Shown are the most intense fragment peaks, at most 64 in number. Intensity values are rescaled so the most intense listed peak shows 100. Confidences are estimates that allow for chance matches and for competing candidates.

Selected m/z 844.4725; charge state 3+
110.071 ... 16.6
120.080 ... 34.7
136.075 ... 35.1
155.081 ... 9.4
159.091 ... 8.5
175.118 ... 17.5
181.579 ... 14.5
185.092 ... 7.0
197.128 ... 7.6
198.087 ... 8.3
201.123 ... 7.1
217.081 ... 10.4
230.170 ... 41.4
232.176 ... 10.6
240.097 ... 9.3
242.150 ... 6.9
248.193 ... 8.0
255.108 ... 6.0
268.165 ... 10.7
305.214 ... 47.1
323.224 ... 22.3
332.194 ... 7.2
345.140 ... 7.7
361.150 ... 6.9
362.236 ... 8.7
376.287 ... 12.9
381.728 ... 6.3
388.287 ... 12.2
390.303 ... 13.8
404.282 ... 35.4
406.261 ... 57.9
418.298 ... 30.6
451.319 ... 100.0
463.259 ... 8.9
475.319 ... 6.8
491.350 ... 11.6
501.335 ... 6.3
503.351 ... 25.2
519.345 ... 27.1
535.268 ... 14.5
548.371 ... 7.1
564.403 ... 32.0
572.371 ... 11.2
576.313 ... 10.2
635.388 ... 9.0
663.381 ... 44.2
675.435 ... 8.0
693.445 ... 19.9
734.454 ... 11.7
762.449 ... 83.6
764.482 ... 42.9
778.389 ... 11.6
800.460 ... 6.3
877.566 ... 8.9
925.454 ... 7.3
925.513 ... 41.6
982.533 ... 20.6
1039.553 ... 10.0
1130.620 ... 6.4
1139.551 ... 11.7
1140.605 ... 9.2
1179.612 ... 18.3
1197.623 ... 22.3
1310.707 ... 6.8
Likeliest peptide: [TMTpro]-VVC[Carbamidomethyl]VYGGTGISEQIAELK[TMTpro] (0.99)
Matched intensity: 56%
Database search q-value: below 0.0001
Precursor neutral mass: 2530.396 Da
Peak assignments: y1 = 451.319 | y2 = 564.403 | y3 = 693.445 | y4 = 764.482 | y5 = 877.566 | b1 = 404.282 | b2 = 503.351 | b3 = 663.381 | b4 = 762.449 | b5 = 925.513 | b6 = 982.533 | b7 = 1039.553 | b8 = 1140.605 | b9 = 1197.623 | b10 = 1310.707 | y3-H2O = 675.435 | b9-H2O = 1179.612 | a1 = 376.287 | a3 = 635.388 | a4 = 734.454 | internal IS = 201.123 | internal SE = 217.081 | internal QI = 242.150 | internal SEQ = 345.140 | Imm-Y = 136.075 | cleaved tag = 305.214

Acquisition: The sample derives from Mus musculus. Conditions of this sample: material: chondrocytes; extract: total protein (unenriched); fraction: 09. The protease used was trypsin. Spectra were acquired on Orbitrap Fusion Lumos.